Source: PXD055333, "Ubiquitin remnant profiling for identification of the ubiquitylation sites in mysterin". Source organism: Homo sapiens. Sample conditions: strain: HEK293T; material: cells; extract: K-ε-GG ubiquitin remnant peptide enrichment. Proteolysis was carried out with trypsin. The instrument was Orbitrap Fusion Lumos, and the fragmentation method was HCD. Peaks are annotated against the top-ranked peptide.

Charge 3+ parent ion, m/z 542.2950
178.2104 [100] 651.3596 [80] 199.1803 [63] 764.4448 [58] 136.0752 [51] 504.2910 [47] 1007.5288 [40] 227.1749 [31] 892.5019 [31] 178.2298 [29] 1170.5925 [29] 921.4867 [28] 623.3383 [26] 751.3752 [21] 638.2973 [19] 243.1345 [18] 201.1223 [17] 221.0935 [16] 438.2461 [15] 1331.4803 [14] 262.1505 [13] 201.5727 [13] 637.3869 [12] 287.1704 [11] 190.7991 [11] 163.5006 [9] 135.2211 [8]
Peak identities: 136.08 = imm Y, 199.18 = a2, 227.17 = b2, 243.13 = int LE, 262.15 = y2, 438.25 = y6-NH3++, 504.29 = y3, 651.36 = y4, 764.44 = y5, 892.50 = y6, 1007.53 = y7, 1170.59 = y8
Plausible peptides:
1. LLEVYDQLFK[+114.0429]SR (almost certain)
PTMs: a diglycine remnant of ubiquitin on K10; Molecular formula: C74H117N19O22; Calculated mass: 1623.8621 Da; Matched intensity: 59%; Cleavages seen: 8 of 11; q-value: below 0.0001; From protein: Nuclear pore complex protein Nup155 (NUP155, O75694); Taxon: Homo sapiens; Stretches of unproven order: E3-V4, S11-R12